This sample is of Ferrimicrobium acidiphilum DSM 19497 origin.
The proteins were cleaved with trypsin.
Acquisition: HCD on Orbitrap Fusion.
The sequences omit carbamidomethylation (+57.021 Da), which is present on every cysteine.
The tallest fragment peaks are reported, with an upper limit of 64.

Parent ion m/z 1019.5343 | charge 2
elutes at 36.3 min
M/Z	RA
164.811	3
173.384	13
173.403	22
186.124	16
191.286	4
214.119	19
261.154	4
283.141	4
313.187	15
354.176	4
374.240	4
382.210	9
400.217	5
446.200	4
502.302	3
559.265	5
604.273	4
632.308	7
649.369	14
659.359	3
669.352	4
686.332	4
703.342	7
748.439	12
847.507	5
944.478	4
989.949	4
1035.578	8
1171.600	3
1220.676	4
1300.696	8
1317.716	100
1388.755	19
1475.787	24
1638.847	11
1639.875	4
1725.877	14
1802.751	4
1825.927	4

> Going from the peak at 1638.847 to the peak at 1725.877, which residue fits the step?
They sit 87.030 apart, and that matches serine (S) (residue mass 87.032).

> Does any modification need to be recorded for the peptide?
No.

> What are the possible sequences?
NVVSYSAPNASTVVFQLNK
Chance of being right: 99%

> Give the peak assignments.
ion	m/z
y2 +NK	261.154
y3 +L	374.240
y4 +Q	502.302
y5 +F	649.369
y6 +V	748.439
y7 +V	847.507
y9 +ST	1035.578
y11 +NA	1220.676
y12 +P	1317.716
y12^2	659.359
y13 +A	1388.755
y14 +S	1475.787
y15 +Y	1638.847
y16 +S	1725.877
b2 +NV	214.119
b3 +V	313.187
b4 +S	400.217
y12-NH3	1300.696
b4-H2O	382.210
b6-H2O	632.308
b7-H2O	703.342
a2	186.124
int(APN)	283.141
int(APNA)	354.176

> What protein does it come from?
Periplasmic oligopeptide-binding protein (oppA, A0A0D8FXN5), residues 172 to 190.

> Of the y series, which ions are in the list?
y2, y3, y4, y5, y6, y7, y9, y11, y12, y13, y14, y15 and y16.

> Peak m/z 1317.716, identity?
The ion y12 gives the peak at m/z 1317.716; it corresponds to the last 12 residues (PNASTVVFQLNK), charge 1+.

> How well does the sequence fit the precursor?
Calculated m/z 1019.5338 implies an error of +0.5 ppm.